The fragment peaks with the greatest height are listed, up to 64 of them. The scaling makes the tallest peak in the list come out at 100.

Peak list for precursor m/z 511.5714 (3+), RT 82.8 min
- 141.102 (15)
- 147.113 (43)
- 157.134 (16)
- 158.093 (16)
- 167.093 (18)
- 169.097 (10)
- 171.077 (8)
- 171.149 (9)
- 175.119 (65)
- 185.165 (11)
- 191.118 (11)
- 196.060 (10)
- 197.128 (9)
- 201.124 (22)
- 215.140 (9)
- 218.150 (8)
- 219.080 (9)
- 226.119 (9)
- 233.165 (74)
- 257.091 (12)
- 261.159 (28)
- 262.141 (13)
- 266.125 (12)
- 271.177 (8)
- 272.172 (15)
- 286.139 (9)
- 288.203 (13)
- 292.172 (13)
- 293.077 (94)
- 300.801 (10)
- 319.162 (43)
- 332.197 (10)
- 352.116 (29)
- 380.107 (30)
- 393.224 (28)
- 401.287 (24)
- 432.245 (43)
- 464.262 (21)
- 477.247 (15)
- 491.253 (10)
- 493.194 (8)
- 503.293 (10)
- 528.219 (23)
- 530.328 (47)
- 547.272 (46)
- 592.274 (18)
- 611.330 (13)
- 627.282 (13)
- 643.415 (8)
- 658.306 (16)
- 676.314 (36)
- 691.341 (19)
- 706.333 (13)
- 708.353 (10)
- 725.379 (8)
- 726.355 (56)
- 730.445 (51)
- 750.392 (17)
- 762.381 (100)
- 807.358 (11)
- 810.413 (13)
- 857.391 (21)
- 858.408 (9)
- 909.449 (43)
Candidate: VVH(cam)AFDMEDLGDK (50%) or (cam)-VVHAFDMEDLGDK (25%) or other (25%)
Observed mass: 1531.692 Da
Explained peaks for the leading candidate: 726.36 -> b6 | 547.27 -> y5 | 147.11 -> y1 | 319.16 -> y3 | 432.25 -> y4 | 676.31 -> y6 | 393.22 -> b3 | 528.22 -> int(H(cam)AFD) | 857.39 -> b7 | 464.26 -> b4 | 658.31 -> y6-H2O | 262.14 -> y2 | 627.28 -> b11-H2O++ | 611.33 -> b5 | 807.36 -> y7 | 708.35 -> b6-H2O | 286.14 -> int(DLG) | 171.15 -> a2

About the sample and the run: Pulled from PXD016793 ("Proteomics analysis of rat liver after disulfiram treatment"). Taxon: Rattus norvegicus. Sample details: strain: Sprague-Dawley; material: liver; treatment: none (standard diet alone); dose: 0 mg/kg body weight; medium: standard diet; time: 12 weeks. Protein digestion was performed with trypsin. Fragment spectra were generated by HCD and measured on Q Exactive.